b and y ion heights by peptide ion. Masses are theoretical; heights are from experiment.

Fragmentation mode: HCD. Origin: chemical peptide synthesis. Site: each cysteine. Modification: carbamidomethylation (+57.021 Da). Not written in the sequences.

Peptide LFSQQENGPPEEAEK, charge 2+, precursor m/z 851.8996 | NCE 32
147.11[25] = y1
261.16[43] = b2
276.16[21] = y2
347.19[29] = y3
348.19[13] = b3
400.20[3] = y7++
476.24[29] = y4
604.31[5] = b5
605.28[17] = y5
702.33[36] = y6
733.35[4] = b6
795.36[1] = y14++
799.38[100] = y7
856.40[76] = y8
904.42[4] = b8
970.45[50] = y9
1099.49[39] = y10
1227.55[17] = y11
1355.61[3] = y12
1442.64[18] = y13
1589.71[1] = y14

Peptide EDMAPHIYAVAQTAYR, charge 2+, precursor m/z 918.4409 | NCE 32
175.12[6] = y1
245.08[17] = b2
338.18[2] = y2
376.12[13] = b3
409.22[3] = y3
447.15[4] = b4
510.27[4] = y4
544.21[2] = b5
638.33[6] = y5
646.84[15] = y11++
681.27[16] = b6
695.37[41] = y12++
709.36[16] = y6
730.89[4] = y13++
794.35[9] = b7
796.41[7] = y14++
808.43[16] = y7
853.92[2] = y15++
879.47[29] = y8
957.41[4] = b8
1028.45[3] = b9
1042.53[100] = y9
1127.52[2] = b10
1155.62[54] = y10
1198.56[2] = b11
1292.67[17] = y11
1389.73[41] = y12
1460.76[3] = y13

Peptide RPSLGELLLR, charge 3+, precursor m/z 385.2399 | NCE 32
175.12[48] = y1
201.15[4] = y3++
254.16[20] = b2
256.15[3] = b5++
257.69[2] = y4++
288.20[62] = y2
320.67[2] = b6++
341.19[39] = b3
401.29[100] = y3
454.28[21] = b4
511.30[48] = b5
514.37[61] = y4
640.34[87] = b6
643.41[10] = y5
700.44[17] = y6
753.43[12] = b7

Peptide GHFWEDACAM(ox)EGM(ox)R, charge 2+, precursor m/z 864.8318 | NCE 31
175.12[4] = y1
195.09[100] = b2
342.16[76] = b3
379.18[6] = y3
508.22[3] = y4
528.24[10] = b4
655.25[3] = y5
657.28[13] = b5
726.29[4] = y6
772.30[9] = b6
836.32[4] = y13++
843.34[6] = b7
886.32[7] = y7
957.36[11] = y8
1003.37[4] = b8
1072.39[14] = y9
1074.41[3] = b9
1201.43[16] = y10
1350.49[2] = b11
1387.51[18] = y11
1534.58[11] = y12